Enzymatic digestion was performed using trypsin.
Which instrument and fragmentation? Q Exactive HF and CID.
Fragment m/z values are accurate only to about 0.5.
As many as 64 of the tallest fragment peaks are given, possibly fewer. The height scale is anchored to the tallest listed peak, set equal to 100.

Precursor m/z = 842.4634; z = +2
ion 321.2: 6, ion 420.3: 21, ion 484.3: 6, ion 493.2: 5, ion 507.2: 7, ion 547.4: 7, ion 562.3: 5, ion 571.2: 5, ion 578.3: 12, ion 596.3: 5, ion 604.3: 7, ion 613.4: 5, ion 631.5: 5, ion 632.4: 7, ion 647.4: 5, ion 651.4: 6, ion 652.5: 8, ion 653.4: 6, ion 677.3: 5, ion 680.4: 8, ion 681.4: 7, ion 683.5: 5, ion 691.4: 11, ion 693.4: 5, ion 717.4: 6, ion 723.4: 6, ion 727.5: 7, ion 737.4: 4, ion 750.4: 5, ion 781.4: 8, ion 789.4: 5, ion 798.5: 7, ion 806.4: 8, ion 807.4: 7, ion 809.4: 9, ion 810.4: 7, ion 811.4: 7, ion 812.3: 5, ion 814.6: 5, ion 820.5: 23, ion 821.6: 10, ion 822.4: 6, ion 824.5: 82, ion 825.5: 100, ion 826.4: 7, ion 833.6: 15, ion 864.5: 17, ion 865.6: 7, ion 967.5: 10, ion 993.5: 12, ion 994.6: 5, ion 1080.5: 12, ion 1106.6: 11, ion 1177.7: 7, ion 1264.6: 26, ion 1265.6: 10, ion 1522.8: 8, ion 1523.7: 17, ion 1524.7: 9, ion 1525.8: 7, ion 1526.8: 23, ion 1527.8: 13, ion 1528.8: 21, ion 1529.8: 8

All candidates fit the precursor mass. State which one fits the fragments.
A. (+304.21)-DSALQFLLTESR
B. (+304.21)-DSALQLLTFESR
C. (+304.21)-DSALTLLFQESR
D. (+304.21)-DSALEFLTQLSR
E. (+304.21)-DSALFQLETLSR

Choose D, (+304.21)-DSALEFLTQLSR. Tally of matched b and y ions: 10 for A, 10 for B, 9 for C, 15 for D and 9 for E.

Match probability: 0.99
Peak identities:
y5: 604.3
y6: 717.4
y7: 864.5
y8: 993.5
y9: 1106.6
y10: 1177.7
y11: 1264.6
b1: 420.3
b2: 507.2
b3: 578.3
b4: 691.4
b5: 820.5
b6: 967.5
b7: 1080.5
precursor-18^2+: 833.6
b5 13C: 821.6
y7 13C: 865.6
y8 13C: 994.6
y11 13C: 1265.6